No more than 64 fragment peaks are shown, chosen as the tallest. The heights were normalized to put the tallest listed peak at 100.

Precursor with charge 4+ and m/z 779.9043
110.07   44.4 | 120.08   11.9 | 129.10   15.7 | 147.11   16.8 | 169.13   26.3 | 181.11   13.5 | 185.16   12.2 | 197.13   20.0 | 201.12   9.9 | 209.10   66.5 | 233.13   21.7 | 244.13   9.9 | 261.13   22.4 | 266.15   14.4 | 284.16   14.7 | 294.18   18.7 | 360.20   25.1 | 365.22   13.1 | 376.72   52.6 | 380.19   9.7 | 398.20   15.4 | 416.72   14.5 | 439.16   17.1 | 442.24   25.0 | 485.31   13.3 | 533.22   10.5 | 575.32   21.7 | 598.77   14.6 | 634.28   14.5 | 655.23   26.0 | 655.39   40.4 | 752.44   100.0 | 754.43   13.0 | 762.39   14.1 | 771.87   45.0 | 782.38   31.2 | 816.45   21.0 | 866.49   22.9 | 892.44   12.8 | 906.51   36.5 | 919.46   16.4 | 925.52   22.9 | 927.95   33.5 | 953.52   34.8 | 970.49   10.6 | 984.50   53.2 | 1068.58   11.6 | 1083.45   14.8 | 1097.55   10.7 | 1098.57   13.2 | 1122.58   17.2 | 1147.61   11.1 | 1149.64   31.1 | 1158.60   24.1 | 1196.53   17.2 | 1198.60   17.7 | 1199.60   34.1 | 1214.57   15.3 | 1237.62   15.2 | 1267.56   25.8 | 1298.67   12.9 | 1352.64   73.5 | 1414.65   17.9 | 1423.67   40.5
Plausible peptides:
  GRLDPENPTSFKAPDGTALPVSNPPAAALGR (probable)
Elemental formula: C136H218N40O44 | Calculated monoisotopic mass: 3115.6051 Da | Share of listed intensity explained: 35% | Bond coverage: 10 of 30 | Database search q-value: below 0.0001 | Protein's organism: Rhizobium johnstonii | Neutral mass: 3115.588 Da
Assigned peaks: 655.39 = y7, 752.44 = y8, 376.72 = y8++, 866.49 = y9, 953.52 = y10, 1149.64 = y12, 575.32 = y12++, 442.24 = b4, 782.38 = b7, 1214.57 = b11, 892.44 = b17++, 927.95 = b18++, 984.50 = b19++, 266.15 = internal PPA, 284.16 = internal PVS, 380.19 = internal NPPA, 398.20 = internal PVSN, 120.08 = Imm-F
Probably co-isolated: HADDSEPLSMLAFK, charge 2, m/z 780.87; its peaks: 147.11 = y1, 209.10 = b2, 294.18 = y2, 365.22 = y3, 439.16 = b4, 655.23 = b6, 906.51 = y8, 1196.53 = b11, 1237.62 = y11, 1267.56 = b12, 1352.64 = y12, 1423.67 = y13

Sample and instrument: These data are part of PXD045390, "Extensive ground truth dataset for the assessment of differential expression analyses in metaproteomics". The enzyme used for digestion was trypsin. Instrument = Orbitrap Exploris 480; fragmentation = HCD.